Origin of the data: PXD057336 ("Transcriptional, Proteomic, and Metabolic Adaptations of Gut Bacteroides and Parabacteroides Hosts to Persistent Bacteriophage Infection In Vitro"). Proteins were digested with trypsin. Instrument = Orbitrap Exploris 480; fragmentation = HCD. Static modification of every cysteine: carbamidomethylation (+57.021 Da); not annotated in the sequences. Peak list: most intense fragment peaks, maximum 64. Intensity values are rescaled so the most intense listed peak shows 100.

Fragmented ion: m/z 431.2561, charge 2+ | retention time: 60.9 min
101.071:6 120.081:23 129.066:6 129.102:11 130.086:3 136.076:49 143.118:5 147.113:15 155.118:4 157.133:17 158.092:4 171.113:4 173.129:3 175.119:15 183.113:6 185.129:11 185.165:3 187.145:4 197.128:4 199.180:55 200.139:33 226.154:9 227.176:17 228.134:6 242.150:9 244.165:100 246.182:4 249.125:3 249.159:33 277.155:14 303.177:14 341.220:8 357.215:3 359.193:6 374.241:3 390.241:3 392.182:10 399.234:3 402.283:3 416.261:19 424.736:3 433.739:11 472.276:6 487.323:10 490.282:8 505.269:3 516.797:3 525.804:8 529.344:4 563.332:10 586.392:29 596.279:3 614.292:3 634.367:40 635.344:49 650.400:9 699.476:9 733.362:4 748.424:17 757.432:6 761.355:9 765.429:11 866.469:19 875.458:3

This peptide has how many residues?
7 residues in total.

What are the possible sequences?
LLYIDPK
Estimated confidence: firm, 99%
Could also be: none

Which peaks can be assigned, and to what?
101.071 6 n/a
120.081 23 n/a
129.066 6 n/a
129.102 11 y1-H2O
130.086 3 y1-NH3
136.076 49 imm(Y)
143.118 5 n/a
147.113 15 y1
155.118 4 n/a
157.133 17 n/a
158.092 4 n/a
171.113 4 n/a
173.129 3 n/a
175.119 15 n/a
183.113 6 n/a
185.129 11 n/a
185.165 3 n/a
187.145 4 n/a
197.128 4 n/a
199.180 55 a2
200.139 33 n/a
226.154 9 y2-H2O
227.176 17 b2
228.134 6 n/a
242.150 9 n/a
244.165 100 y2
246.182 4 n/a
249.125 3 n/a
249.159 33 n/a
277.155 14 n/a
303.177 14 n/a
341.220 8 n/a
357.215 3 n/a
359.193 6 y3
374.241 3 n/a
390.241 3 b3
392.182 10 internal YID
399.234 3 n/a
402.283 3 n/a
416.261 19 n/a
424.736 3 n/a
433.739 11 n/a
472.276 6 y4
487.323 10 n/a
490.282 8 n/a
505.269 3 internal LYID
516.797 3 n/a
525.804 8 n/a
529.344 4 n/a
563.332 10 n/a
586.392 29 n/a
596.279 3 n/a
614.292 3 n/a
634.367 40 n/a
635.344 49 y5
650.400 9 n/a
699.476 9 n/a
733.362 4 n/a
748.424 17 y6
757.432 6 n/a
761.355 9 n/a
765.429 11 n/a
866.469 19 n/a
875.458 3 n/a

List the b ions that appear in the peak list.
b2 and b3.

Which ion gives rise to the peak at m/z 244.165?
The annotation at m/z 244.165 is y2, which stands for the last 2 residues (PK), charge 1+.